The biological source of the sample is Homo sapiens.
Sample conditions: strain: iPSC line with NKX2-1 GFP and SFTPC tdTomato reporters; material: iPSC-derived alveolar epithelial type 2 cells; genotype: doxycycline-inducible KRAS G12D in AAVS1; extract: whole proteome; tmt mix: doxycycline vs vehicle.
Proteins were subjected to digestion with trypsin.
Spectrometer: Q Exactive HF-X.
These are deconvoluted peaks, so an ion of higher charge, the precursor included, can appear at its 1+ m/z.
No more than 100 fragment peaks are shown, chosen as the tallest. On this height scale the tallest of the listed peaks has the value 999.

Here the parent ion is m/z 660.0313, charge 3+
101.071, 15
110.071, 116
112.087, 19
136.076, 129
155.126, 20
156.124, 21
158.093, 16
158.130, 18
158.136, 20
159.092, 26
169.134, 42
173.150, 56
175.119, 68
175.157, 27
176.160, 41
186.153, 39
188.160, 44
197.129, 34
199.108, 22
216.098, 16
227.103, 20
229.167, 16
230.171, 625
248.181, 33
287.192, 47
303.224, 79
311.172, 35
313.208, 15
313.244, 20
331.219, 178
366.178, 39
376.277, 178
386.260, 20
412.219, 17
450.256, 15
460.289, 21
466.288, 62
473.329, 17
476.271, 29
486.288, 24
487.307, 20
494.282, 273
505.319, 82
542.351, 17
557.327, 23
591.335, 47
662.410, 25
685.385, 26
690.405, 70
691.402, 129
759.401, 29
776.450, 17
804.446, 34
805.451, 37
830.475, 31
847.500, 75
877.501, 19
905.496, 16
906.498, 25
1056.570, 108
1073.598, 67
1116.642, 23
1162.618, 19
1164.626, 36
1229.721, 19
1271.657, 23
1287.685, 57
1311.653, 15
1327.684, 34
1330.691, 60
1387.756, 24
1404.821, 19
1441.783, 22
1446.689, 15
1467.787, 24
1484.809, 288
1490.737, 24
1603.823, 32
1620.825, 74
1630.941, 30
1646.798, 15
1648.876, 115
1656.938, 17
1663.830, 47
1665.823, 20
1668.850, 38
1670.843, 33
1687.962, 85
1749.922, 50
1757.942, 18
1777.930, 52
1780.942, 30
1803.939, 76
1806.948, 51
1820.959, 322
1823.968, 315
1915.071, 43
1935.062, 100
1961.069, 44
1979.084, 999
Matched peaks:
| m/z | ion |
|---|---|
| 376.28 | y1 +K[+229.1629] |
| 505.32 | y2 +E |
| 691.40 | y3 +W |
| 847.50 | y4 +R |
| 1073.60 | y6 +PE |
| 1387.76 | y9 +VNT |
| 1484.81 | y10 +P |
| 331.22 | b1 +[+229.1629]-T |
| 494.28 | b2 +Y |
| 591.34 | b3 +P |
| 690.41 | b4 +V |
| 804.45 | b5 +N |
| 905.50 | b6 +T |
| 1287.69 | b9 +PER |
| 487.31 | y2-H2O |
| 830.48 | y4-NH3 |
| 1056.57 | y6-NH3 |
| 1271.66 | y8-NH3 |
| 1467.79 | y10-NH3 |
| 476.27 | b2-H2O |
| 303.22 | a1 |
| 466.29 | a2 |
| 662.41 | a4 |
| 776.45 | a5 |
| 877.50 | a6 |
| 311.17 | int(PVN) |
| 412.22 | int(PVNT) |
| 112.09 | imm. R-NH3 |
| 136.08 | imm. Y |
| 159.09 | imm. W |
| 230.17 | tag ion |
Top hit: [+229.1629]-TYPVNTPERWEK[+229.1629] (prob. 99%)
Elemental formula: C85[13C]8H142N20[15N]2O25
Explained intensity: 42%
Cleavages seen: 10 of 11
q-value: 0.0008